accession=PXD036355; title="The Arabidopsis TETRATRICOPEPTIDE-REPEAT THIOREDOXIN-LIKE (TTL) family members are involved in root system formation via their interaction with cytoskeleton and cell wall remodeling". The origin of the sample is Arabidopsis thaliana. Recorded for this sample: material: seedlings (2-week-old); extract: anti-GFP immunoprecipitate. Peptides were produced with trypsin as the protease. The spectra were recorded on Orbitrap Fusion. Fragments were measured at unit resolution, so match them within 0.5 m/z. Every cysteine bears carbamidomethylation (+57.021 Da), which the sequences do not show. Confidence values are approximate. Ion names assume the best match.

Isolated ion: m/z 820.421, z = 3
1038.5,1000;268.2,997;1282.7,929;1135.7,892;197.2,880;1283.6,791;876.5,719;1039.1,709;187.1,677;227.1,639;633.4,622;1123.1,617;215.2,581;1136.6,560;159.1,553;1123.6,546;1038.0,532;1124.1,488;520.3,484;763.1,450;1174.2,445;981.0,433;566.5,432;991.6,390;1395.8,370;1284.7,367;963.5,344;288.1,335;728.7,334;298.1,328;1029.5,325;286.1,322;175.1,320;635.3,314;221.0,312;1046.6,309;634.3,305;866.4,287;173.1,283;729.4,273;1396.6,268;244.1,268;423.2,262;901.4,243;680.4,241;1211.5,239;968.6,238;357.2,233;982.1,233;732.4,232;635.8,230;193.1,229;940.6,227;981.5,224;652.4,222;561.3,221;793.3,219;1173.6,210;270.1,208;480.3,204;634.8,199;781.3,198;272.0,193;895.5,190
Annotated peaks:
mz,ion
1038.5,y19 2+
268.2,b3-H2O
1282.7,y12
1135.7,y11
197.2,b2-H2O
1283.6,y12 M+1
876.5,y8
187.1,a2
633.4,y5
1123.1,y21 2+
215.2,b2
1136.6,y11 M+1
520.3,y4
981.0,y18 2+
991.6,y9
1395.8,y13
288.1,y2
286.1,b3
175.1,y1
635.3,y17 3+
1046.6,b10-H2O
634.3,y5 M+1
1396.6,y13 M+1
901.4,y16 2+
732.4,y6
1173.6,y22 2+
Ranked matches:
1. ITAVDGTYDKIFGSDGSVITMLR	very strong, 99%
Calculated monoisotopic mass: 2458.2414 Da
Explained intensity: 53%
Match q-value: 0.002
Peptide ends: one end was not made by the enzyme